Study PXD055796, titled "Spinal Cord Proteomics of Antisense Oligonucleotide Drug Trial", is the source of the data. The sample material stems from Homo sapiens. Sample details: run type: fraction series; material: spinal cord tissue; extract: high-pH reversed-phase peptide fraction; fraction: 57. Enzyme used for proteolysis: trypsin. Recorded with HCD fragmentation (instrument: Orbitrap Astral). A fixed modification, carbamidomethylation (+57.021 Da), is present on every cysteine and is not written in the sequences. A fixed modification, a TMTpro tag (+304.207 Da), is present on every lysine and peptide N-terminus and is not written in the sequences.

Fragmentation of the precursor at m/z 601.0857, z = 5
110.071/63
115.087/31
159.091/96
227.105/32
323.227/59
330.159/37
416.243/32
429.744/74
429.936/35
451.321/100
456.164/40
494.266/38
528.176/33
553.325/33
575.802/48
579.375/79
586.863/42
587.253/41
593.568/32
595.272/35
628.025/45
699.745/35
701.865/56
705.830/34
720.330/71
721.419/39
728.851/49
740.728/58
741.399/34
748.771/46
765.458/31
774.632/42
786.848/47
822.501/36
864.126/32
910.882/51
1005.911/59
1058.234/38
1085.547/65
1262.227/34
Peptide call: GPVYHEYCECPEDPQAWQK
Est. probability: 99%
Other possibilities: none close
Formula: C121[13C]14H195N29[15N]4O40S2 | Precursor mass error: -3.7 ppm | Explained intensity: 37% | Protein: Protein O-glucosyltransferase 3 (POGLUT3, Q7Z4H8) | Protein positions: 134-152 | Protein's organism: Homo sapiens | Order not fixed by the main ion series: G1-Y4, C8-E9, P11-A16
Matched peaks:
110.07: imm. H
159.09: imm. W
429.74: b5++
451.32: y1
494.27: b6++
575.80: b7++
579.38: y2
701.87: y9++
720.33: b9++
721.42: b4
765.46: y3